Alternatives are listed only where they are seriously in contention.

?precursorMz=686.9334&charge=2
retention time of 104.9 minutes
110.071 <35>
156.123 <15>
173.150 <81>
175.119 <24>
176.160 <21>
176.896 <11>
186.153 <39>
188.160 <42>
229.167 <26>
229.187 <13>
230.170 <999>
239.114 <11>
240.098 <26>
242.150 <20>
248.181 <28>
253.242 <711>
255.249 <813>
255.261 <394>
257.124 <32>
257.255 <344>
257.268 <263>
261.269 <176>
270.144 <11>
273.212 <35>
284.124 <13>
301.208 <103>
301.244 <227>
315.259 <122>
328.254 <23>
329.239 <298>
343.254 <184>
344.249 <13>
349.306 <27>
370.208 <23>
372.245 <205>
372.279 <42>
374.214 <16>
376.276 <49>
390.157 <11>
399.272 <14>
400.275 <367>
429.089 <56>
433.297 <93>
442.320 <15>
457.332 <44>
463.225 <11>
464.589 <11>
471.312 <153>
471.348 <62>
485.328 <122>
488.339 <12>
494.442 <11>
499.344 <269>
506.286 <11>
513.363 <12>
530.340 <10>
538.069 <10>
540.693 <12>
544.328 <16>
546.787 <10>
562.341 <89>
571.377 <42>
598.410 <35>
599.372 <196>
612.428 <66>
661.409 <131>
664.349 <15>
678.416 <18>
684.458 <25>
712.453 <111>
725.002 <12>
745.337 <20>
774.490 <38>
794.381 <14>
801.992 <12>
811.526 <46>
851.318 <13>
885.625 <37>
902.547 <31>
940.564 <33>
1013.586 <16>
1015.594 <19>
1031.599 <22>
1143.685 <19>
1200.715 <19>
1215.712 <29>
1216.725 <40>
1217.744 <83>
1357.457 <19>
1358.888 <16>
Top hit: [+229.1629]-IQQIVEGK[+229.1629]
Confidence: very strong, 99%
Could also be: -
Calculated mass: 1371.8491 Da; Precursor error: +2.3 ppm; Neutral mass: 1371.852 Da; Order not fixed by the main ion series: none
Labelled peaks: cleaved tag = 230.170 | a(1) = 315.259 | b(1) = 343.254 | y(1) = 376.276 | y(2) = 433.297 | b(2) = 471.312 | y(3)-18 = 544.328 | y(3) = 562.341 | a(3) = 571.377 | b(3) = 599.372 | y(4) = 661.409 | precursor-17(2+) = 678.416 | a(4) = 684.458 | b(4) = 712.453 | y(5) = 774.490 | b(5) = 811.526 | y(6) = 902.547 | b(6) = 940.564 | y(7)-17 = 1013.586

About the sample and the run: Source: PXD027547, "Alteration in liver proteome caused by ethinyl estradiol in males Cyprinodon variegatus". The sample under study is from Cyprinodon variegatus. Recorded for this sample: run type: fraction series; material: liver; sex: male; TMT mix: 5 ethinyl estradiol 100 ng/L pools and 5 solvent control (DMSO) pools; time: 7 days exposure. Proteins were digested with trypsin. Recorded on LTQ Orbitrap Elite.